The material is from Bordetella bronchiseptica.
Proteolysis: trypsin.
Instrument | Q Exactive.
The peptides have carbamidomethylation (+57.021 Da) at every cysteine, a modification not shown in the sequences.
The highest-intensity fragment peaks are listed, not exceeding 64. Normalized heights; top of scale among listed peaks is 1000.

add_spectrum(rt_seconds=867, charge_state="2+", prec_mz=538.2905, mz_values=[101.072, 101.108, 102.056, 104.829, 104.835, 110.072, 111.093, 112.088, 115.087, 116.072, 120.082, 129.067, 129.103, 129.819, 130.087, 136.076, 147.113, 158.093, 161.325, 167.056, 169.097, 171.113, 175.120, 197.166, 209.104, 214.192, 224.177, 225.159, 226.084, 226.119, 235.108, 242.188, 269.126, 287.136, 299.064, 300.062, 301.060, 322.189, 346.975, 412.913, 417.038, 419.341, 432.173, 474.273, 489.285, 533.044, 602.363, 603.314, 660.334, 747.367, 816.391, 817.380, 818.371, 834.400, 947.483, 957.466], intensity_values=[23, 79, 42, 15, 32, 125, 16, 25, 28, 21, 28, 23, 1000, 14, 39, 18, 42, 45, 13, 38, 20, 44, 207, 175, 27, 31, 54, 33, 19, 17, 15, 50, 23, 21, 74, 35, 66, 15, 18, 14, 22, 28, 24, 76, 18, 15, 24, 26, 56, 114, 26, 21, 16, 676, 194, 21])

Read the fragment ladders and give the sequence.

For precursor m/z 538.2905 and charge 2+: neutral mass 1074.566 Da.

In the y series, reading runs from the C-terminus and begins at water plus a proton (19.018):
y1 175.120: +156.102 = R
y(n) 474.273: +299.153 = a gap that fits L/I + W (order open)
y(n) 603.314: +129.041 = E
y(n) 660.334: +57.020 = G
y(n) 747.367: +87.033 = S
y(n) 834.400: +87.033 = S
y(n) 947.483: +113.083 = L/I
MH+ minus the last y ion: 128.09 = K

Sequence with mass gaps: KLSSGE<299.153>R. Each L may be isoleucine.

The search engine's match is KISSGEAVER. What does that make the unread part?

The gap of 299.153 is AVE, calculated 299.148.
Its calculated mass is 1074.567 Da, and the precursor gives 1074.566.

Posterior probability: 99%
Peaks accounted for: a1+ 101.11 | E immonium 102.06 | R-NH3 immonium 112.09 | y1-NH3+ 158.09 | internal AV 171.11 | y1+ 175.12 | a2+ 214.19 | b2-H2O+ 224.18 | b2-NH3+ 225.16 | b2+ 242.19 | y2-NH3+ 287.14 | y4+ 474.27 | y5+ 603.31 | y6+ 660.33 | y7+ 747.37 | y8-H2O+ 816.39 | y8-NH3+ 817.38 | y8+ 834.40 | y9+ 947.48